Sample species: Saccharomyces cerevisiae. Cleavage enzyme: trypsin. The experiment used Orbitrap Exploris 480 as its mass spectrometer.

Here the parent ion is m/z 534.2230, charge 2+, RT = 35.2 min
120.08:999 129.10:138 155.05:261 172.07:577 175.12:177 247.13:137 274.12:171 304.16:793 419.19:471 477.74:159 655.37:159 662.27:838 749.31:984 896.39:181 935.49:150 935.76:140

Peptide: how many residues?
Residues: 10.

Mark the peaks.
120.08: imm. F | 749.31: y7 | 662.27: y6 | 304.16: y2 | 172.07: b2 | 419.19: y3 | 155.05: b2-NH3 | 896.39: y8 | 175.12: y1

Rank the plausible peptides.
GNFSGAN[+0.9840]DER
Certainty: very high

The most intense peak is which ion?
The identity of the m/z 120.08 peak is imm. F: the immonium ion of phenylalanine.